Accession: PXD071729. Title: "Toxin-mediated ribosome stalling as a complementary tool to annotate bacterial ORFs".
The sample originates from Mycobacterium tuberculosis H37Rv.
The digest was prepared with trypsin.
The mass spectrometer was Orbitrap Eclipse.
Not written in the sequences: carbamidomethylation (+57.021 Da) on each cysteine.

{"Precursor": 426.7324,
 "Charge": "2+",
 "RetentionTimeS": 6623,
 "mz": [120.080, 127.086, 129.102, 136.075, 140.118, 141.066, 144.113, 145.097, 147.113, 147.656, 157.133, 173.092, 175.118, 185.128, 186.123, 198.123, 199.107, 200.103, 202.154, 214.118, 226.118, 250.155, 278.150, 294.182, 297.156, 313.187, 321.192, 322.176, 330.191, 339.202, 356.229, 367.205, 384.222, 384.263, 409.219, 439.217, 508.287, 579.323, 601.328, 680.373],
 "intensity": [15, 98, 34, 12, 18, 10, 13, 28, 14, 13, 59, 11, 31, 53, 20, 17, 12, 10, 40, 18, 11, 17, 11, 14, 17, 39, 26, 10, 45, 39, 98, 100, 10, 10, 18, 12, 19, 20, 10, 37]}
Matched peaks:
y1: 175.12
y3: 409.22
y4: 508.29
y5: 579.32
y6: 680.37
b2: 173.09
y7-H2O^2+: 367.21
a2: 145.10
imm. F: 120.08
Peptide: TATAVFSR
Certainty: very high
Other possibilities: none in contention
Molecular formula: C37H61N11O12; Monoisotopic mass: 851.4501 Da; Precursor mass error: +0.2 ppm; Bonds covered: 5 of 7; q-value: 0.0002; Protein match: Trehalose transport system permease protein SugA (sugA, P9WG03); Protein's organism: Mycobacterium tuberculosis; Observed mass: 851.450 Da